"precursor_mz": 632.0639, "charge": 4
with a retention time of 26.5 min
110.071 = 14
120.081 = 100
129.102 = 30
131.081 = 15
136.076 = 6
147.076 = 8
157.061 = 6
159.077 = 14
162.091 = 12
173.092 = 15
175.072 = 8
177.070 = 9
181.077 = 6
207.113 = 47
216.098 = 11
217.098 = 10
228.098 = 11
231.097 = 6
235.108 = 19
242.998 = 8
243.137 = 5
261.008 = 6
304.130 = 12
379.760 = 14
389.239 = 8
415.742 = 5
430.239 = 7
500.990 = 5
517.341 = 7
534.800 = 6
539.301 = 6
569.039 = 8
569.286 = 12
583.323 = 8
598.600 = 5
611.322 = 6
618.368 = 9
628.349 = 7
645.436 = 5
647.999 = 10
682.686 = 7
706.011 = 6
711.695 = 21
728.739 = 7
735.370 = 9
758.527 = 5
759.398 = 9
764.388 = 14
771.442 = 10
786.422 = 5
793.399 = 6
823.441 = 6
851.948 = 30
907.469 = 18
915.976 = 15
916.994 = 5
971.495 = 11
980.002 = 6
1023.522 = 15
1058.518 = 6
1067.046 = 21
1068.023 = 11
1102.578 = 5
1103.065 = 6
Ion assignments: y3 +KEL at 389.24, y4 +K at 517.34, y5 +K at 645.44, y6 +L at 758.53, y6²⁺ at 379.76, y12²⁺ at 759.40, y13²⁺ +Q at 823.44, y14²⁺ +G at 851.95, y15²⁺ +Q at 915.98, y16²⁺ +Q at 980.00, y17²⁺ +S at 1023.52, y17³⁺ at 682.69, y18²⁺ +S at 1067.05, y18³⁺ at 711.70, y19³⁺ +A at 735.37, y20³⁺ +S at 764.39, y21³⁺ +S at 793.40, b2 +FS at 235.11, y2-H2O at 243.14, y15-NH3²⁺ at 907.47, y16-NH3²⁺ at 971.50, y18-NH3²⁺ at 1058.52, b2-H2O at 217.10, b3-H2O at 304.13, a2 at 207.11, int SA-CO at 131.08, int SS-CO at 147.08, int SS-H2O at 157.06, int SA at 159.08, int SS at 175.07, int SQ at 216.10, imm. F at 120.08
Shortlist:
- FSSASSQQGQEEKEEDLKKKEL	near certain
PTMs: none | Calculated monoisotopic mass: 2524.2293 Da | Mass error: -1.1 ppm | Intensity explained: 64% | Cleavages seen: 14 of 21 | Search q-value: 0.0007

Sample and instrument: Species listed for the study: Escherichia coli and Homo sapiens. The sample: strain: A549; material: cells. Keep in mind that nobody digested this sample with a protease before measuring it. Mass spectrometer: Orbitrap Exploris 480. Fragmentation method: HCD.